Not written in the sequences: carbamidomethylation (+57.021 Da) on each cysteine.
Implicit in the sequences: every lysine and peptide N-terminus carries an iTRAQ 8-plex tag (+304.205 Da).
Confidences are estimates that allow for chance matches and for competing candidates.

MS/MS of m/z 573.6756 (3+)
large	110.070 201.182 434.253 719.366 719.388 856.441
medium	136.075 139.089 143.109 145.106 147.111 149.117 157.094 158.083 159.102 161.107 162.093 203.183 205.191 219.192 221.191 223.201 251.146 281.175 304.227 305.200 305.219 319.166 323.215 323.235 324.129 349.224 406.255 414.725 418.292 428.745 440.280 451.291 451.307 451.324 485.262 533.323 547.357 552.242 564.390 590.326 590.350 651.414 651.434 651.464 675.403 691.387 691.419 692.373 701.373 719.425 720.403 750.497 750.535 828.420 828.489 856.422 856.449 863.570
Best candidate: EVGEHLVSIK
P(correct): 0.99
Other candidates: none
Elemental formula: C63[13C]14H131N19[15N]2O22
Monoisotopic mass: 1718.0188 Da
Precursor error: -8.0 ppm
Matched intensity: 37%
Cleavages seen: 8 of 9
Protein match: Calponin-homology (CH) domain-containing protein (FLNB, A0ABI7YC43)
Protein positions: 2001-2010
Precursor neutral mass: 1718.005 Da
What each peak is:
m/z 719.388: b(4)
m/z 110.070: imm H
m/z 434.253: b(1)
m/z 451.324: y(1)
m/z 750.497: y(4)
m/z 856.449: b(5)
m/z 533.323: b(2)
m/z 590.350: b(3)
m/z 651.434: y(3)
m/z 324.129: internal-GEH
m/z 406.255: a(1)
m/z 701.373: b(4)-H2O
m/z 863.570: y(5)
m/z 485.262: b(6)++

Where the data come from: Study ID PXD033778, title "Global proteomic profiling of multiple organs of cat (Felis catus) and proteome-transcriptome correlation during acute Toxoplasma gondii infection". Origin (species): Felis catus. Conditions of this sample: time: 7 days post-infection. Proteolysis: trypsin. MS used: TripleTOF 5600.